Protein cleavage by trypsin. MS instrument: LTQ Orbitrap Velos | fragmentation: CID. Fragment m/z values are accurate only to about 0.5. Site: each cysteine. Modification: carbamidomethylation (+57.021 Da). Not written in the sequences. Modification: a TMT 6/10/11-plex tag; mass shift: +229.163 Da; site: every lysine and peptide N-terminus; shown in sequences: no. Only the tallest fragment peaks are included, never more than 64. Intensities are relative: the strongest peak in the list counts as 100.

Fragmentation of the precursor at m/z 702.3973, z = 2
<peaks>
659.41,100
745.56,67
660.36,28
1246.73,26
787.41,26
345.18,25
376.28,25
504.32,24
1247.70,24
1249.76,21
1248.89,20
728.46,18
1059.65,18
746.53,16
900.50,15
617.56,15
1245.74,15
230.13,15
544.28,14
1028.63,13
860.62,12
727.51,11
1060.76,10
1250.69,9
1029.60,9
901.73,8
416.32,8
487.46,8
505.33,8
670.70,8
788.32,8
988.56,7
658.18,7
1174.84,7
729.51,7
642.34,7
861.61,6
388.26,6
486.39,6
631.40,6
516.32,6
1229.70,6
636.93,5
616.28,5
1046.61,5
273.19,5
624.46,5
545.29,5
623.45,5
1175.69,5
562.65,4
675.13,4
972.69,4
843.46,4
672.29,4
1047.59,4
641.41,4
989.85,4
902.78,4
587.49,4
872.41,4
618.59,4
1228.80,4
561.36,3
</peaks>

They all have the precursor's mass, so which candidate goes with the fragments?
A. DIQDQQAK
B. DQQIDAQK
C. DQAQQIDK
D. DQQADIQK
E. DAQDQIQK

Answer: E
Matched ions (b and y): 4 for A, 6 for B, 7 for C, 9 for D and 14 for E.

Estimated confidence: 99%
Identified fragments: 376.28 [y1], 504.32 [y2], 617.56 [y3], 745.56 [y4], 860.62 [y5], 988.56 [y6], 1059.65 [y7], 345.18 [b1], 416.32 [b2], 544.28 [b3], 659.41 [b4], 787.41 [b5], 900.50 [b6], 1028.63 [b7], 486.39 [y2-H2O], 727.51 [y4-H2O], 728.46 [y4-NH3], 843.46 [y5-NH3], 641.41 [b4-H2O], 642.34 [b4-NH3], 388.26 [a2], 516.32 [a3], 631.40 [a4], 505.33 [y2 M+1], 545.29 [b3 M+1], 618.59 [y3 M+1], 660.36 [b4 M+1], 729.51 [y4-NH3 M+1], 746.53 [y4 M+1], 788.32 [b5 M+1], 861.61 [y5 M+1], 1029.60 [b7 M+1], 1060.76 [y7 M+1]